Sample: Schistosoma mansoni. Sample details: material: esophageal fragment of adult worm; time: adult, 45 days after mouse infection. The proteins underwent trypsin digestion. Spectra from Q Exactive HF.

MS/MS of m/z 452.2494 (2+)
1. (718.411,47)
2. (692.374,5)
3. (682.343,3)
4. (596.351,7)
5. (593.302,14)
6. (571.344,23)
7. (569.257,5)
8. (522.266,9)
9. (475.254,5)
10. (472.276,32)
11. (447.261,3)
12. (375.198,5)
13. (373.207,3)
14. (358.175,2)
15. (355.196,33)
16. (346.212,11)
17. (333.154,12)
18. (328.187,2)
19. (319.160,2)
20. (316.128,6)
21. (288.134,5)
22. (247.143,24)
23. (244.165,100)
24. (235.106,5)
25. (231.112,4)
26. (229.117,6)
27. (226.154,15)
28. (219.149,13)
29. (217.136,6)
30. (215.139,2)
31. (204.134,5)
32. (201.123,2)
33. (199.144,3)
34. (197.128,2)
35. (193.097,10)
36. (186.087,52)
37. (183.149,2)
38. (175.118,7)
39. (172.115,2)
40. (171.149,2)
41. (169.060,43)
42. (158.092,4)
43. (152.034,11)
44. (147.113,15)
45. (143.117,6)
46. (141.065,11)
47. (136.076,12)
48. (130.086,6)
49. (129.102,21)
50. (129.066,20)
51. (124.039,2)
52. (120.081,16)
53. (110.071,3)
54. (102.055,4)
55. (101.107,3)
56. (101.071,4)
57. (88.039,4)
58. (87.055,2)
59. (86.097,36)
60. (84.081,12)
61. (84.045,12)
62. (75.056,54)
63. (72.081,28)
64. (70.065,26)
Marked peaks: 147.11 y1 | 244.17 y2 | 373.21 y3 | 472.28 y4 | 571.34 y5 | 718.41 y6 | 186.09 b2 | 333.15 b3 | 129.10 y1-H2O | 130.09 y1-NH3 | 226.15 y2-H2O | 355.20 y3-H2O | 169.06 b2-NH3 | 316.13 b3-NH3 | 158.09 a2 | 171.15 VV-CO internal | 199.14 VV internal | 201.12 VE-CO internal | 219.15 FV-CO internal | 229.12 VE internal | 247.14 FV internal | 328.19 VVE internal | 346.21 FVV internal | 475.25 FVVE internal | 70.07 imm P | 72.08 imm V | 84.05 imm E-H2O | 84.08 imm K-NH3 | 101.07 imm Q | 101.11 imm K | 102.06 imm E | 120.08 imm F
Possible sequences:
1. GQFVVEPK - 0.99
PTMs: none
Formula: C42H66N10O12
Precursor error: -2.1 ppm
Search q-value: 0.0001
Source protein: Elongation factor Tu (G4V780)
Observed mass: 902.484 Da
Order taken from the database: G1-Q2
Likely also present: NPVAFAER, charge 2, m/z 452.24; its peaks: 175.12 y1 | 375.20 y3 | 522.27 y4 | 593.30 y5 | 692.37 y6